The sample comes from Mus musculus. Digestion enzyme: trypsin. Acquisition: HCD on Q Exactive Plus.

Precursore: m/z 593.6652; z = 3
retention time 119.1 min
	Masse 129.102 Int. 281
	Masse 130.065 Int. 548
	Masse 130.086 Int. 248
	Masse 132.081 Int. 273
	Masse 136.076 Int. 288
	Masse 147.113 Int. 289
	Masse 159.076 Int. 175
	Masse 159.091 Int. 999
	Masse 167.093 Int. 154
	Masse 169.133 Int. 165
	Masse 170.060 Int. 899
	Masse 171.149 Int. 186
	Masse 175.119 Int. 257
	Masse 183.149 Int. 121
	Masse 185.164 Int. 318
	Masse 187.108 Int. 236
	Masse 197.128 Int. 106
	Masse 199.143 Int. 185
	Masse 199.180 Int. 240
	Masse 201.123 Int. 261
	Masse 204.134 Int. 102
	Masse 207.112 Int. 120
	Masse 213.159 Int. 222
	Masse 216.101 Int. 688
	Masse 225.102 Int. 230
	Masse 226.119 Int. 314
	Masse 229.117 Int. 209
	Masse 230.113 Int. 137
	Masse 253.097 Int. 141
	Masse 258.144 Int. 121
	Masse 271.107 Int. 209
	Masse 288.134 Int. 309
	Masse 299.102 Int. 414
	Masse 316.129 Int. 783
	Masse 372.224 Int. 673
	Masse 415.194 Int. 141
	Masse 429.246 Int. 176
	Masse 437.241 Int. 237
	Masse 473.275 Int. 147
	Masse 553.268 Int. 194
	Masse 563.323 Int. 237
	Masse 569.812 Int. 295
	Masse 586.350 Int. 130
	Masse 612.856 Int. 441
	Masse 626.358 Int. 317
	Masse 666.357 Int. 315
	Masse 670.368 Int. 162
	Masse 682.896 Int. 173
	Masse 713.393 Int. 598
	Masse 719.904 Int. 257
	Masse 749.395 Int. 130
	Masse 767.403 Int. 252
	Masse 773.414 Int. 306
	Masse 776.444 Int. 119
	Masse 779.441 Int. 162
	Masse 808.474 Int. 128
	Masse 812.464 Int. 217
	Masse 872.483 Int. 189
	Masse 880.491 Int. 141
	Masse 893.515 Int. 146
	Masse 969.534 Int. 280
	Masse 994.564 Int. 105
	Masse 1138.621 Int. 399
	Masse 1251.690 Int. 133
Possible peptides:
#1 WEVLIGSTH[Carbamidomethyl]ILTPQK (fair)
Annotated peaks:
129.102 y1-H2O
130.086 y1-NH3
147.113 y1
159.091 imm W
258.144 y2-NH3
288.134 a2
316.129 b2
372.224 y3
415.194 b3
473.275 y4
569.812 y10(2+)
586.350 y5
626.358 y11(2+)
682.896 y12(2+)
767.403 b7-H2O
893.515 y7
994.564 y8
1138.621 y10
1251.690 y11